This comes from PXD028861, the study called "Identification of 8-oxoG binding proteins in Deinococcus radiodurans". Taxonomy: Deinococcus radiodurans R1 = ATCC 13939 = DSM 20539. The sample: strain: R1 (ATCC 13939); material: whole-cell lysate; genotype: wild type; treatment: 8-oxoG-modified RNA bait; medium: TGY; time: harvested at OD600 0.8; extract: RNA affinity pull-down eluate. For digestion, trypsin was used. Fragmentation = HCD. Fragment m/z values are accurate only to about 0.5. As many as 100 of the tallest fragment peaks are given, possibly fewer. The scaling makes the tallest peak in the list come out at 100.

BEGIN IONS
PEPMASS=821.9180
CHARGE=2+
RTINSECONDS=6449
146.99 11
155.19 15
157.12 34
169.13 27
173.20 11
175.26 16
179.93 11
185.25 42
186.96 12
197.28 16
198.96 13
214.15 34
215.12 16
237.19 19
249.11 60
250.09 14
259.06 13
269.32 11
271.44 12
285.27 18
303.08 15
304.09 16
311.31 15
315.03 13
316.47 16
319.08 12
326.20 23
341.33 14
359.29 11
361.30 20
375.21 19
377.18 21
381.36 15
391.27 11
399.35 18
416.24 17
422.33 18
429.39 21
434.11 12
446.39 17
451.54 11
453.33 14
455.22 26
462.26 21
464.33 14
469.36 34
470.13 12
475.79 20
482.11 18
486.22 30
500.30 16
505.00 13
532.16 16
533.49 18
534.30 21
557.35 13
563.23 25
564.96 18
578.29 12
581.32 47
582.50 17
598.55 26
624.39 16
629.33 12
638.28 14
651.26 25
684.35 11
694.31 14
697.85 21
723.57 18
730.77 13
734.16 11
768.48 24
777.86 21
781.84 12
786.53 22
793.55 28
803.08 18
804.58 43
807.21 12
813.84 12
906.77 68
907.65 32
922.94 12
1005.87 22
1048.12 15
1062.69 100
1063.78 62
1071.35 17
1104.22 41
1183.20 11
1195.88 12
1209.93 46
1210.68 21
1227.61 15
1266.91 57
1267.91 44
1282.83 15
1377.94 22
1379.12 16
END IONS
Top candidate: TM[+15.9949]QGFGVLETFLQR (99%)
Precursor error: +1.8 ppm
Explained intensity: 38%
Bond coverage: 10 of 13
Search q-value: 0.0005
Organism: Deinococcus radiodurans
Measured neutral mass: 1641.821 Da
Matched peaks:
- y1, 175.26
- y2, 303.08
- y6, 793.55
- y7, 906.77
- y8, 1005.87
- y9, 1062.69
- y10, 1209.93
- y11, 1266.91
- b2, 249.11
- b3, 377.18
- b4, 434.11
- b5, 581.32
- b6, 638.28
- b11, 1227.61
- y1-H2O, 157.12
- y2-H2O, 285.27
- y3-NH3, 399.35
- b3-H2O, 359.29
- b11-NH3, 1210.68
- y3 or b4-H2O, 416.24
- b5-H2O or y4, 563.23
- b5 iso1, 582.50
- y7 iso1, 907.65
- y9 iso1, 1063.78
- y11 iso1, 1267.91